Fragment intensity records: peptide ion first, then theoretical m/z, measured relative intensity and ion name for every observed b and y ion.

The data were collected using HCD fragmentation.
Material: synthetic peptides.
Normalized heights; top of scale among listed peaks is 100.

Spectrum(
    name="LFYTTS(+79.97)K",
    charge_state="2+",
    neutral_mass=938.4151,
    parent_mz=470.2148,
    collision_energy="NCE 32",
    mz_values=[147.113, 261.160, 314.111, 415.159, 424.223, 516.207, 679.270, 826.338],
    intensity_values=[51.0, 100.0, 13.0, 9.0, 4.0, 31.0, 81.0, 32.0],
    annotation=["y1+", "b2+", "y2+", "y3+", "b3+", "y4+", "y5+", "y6+"]
)

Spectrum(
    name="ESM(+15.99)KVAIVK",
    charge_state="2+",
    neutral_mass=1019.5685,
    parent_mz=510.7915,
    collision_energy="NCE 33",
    mz_values=[147.113, 217.082, 246.181, 329.237, 331.663, 359.265, 364.117, 402.754, 430.302, 446.270, 492.212, 529.371, 591.281, 657.466, 662.318, 775.402, 804.501, 874.470],
    intensity_values=[100.0, 6.0, 56.0, 2.0, 1.0, 9.0, 4.0, 17.0, 29.0, 23.0, 2.0, 36.0, 8.0, 29.0, 18.0, 13.0, 5.0, 3.0],
    annotation=["y1+", "b2+", "y2+", "y6++", "b6++", "y3+", "b3+", "y7++", "y4+", "y8++", "b4+", "y5+", "b5+", "y6+", "b6+", "b7+", "y7+", "b8+"]
)

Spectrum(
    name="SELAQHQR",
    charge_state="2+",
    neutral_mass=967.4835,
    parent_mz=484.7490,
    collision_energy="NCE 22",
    mz_values=[175.119, 217.082, 303.178, 320.170, 330.166, 376.712, 401.203, 440.236, 441.233, 529.262, 568.295, 639.332, 666.321, 752.416, 794.379],
    intensity_values=[11.0, 52.0, 19.0, 12.0, 28.0, 100.0, 14.0, 32.0, 14.0, 5.0, 37.0, 58.0, 11.0, 35.0, 8.0],
    annotation=["y1+", "b2+", "y2+", "y5++", "b3+", "y6++", "b4+", "y3+", "y7++", "b5+", "y4+", "y5+", "b6+", "y6+", "b7+"]
)

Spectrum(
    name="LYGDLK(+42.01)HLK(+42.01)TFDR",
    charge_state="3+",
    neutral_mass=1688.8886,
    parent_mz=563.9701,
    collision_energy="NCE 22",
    mz_values=[277.155, 479.759, 538.262, 564.812, 621.354, 678.867, 707.378, 708.367, 788.910, 958.510],
    intensity_values=[9.0, 2.0, 1.0, 2.0, 4.0, 3.0, 100.0, 3.0, 28.0, 1.0],
    annotation=["b2+", "y7++", "y4+", "y8++", "y9++", "y10++", "y11++", "y5+", "y12++", "y7+"]
)

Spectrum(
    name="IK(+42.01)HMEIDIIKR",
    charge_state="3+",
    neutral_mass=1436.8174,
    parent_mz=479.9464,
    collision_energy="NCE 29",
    mz_values=[175.119, 208.653, 265.195, 284.197, 303.214, 322.708, 341.173, 379.250, 397.715, 416.298, 421.256, 443.771, 455.229, 509.292, 529.382, 552.296, 577.821, 644.409, 662.874, 681.339, 757.493, 794.423, 886.536, 909.450, 1017.576, 1022.534],
    intensity_values=[19.0, 4.0, 20.0, 20.0, 19.0, 9.0, 18.0, 9.0, 2.0, 34.0, 17.0, 3.0, 16.0, 13.0, 25.0, 6.0, 100.0, 40.0, 34.0, 27.0, 13.0, 5.0, 18.0, 17.0, 14.0, 3.0],
    annotation=["y1+", "y3++", "y4++", "b2+", "y2+", "y5++", "b5++", "y6++", "b6++", "y3+", "b3+", "y7++", "b7++", "y8++", "y4+", "b4+", "y9++", "y5+", "y10++", "b5+", "y6+", "b6+", "y7+", "b7+", "y8+", "b8+"]
)

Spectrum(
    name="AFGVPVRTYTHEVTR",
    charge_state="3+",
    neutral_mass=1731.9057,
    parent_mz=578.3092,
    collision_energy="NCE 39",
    mz_values=[175.119, 219.113, 276.134, 276.167, 321.172, 375.235, 472.255, 504.278, 581.802, 631.336, 641.337, 679.862, 729.397, 742.384, 757.907, 831.442, 905.448, 1006.495],
    intensity_values=[41.0, 47.0, 55.0, 9.0, 2.0, 24.0, 3.0, 18.0, 3.0, 2.0, 12.0, 100.0, 6.0, 13.0, 71.0, 11.0, 8.0, 20.0],
    annotation=["y1+", "b2+", "b3+", "y2+", "y5++", "y3+", "b5+", "y4+", "y9++", "y10++", "y5+", "y11++", "y12++", "y6+", "y13++", "y14++", "y7+", "y8+"]
)

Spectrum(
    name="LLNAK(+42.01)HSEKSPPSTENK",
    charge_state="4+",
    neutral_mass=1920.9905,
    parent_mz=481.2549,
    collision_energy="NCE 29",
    mz_values=[147.113, 227.175, 261.156, 338.169, 341.218, 386.695, 390.198, 416.563, 430.211, 447.553, 491.246, 494.259, 504.255, 527.934, 558.780, 565.948, 575.814, 578.278, 602.296, 603.643, 670.826, 675.331, 755.878, 772.384, 791.397, 848.418, 859.416, 1203.585],
    intensity_values=[11.0, 27.0, 24.0, 8.0, 3.0, 100.0, 4.0, 3.0, 9.0, 3.0, 12.0, 8.0, 6.0, 10.0, 4.0, 75.0, 5.0, 20.0, 8.0, 40.0, 23.0, 61.0, 21.0, 51.0, 22.0, 14.0, 18.0, 1.0],
    annotation=["y1+", "b2+", "y2+", "y6++", "b3+", "y7++", "y3+", "b11+++", "y8++", "y12+++", "y4+", "y9++", "y13+++", "y14+++", "y10++", "y15+++", "b10++", "y5+", "y11++", "y16+++", "y12++", "y6+", "y13++", "y7+", "y14++", "y15++", "y8+", "y11+"]
)

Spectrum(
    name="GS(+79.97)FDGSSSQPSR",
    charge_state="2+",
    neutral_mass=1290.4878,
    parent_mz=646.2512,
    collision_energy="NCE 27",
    mz_values=[175.119, 225.027, 262.151, 359.204, 487.262, 534.241, 574.294, 661.326, 748.358, 805.380, 920.407, 1067.475],
    intensity_values=[6.0, 2.0, 4.0, 100.0, 16.0, 5.0, 35.0, 57.0, 32.0, 66.0, 75.0, 2.0],
    annotation=["y1+", "b2+", "y2+", "y3+", "y4+", "y10++", "y5+", "y6+", "y7+", "y8+", "y9+", "y10+"]
)

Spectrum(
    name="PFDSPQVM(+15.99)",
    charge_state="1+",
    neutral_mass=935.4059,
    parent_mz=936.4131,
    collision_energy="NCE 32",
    mz_values=[166.053, 245.128, 265.122, 360.155, 447.187, 490.233, 544.240, 577.265, 672.299, 771.367],
    intensity_values=[12.0, 15.0, 31.0, 38.0, 73.0, 100.0, 20.0, 18.0, 71.0, 36.0],
    annotation=["y1+", "b2+", "y2+", "b3+", "b4+", "y4+", "b5+", "y5+", "b6+", "b7+"]
)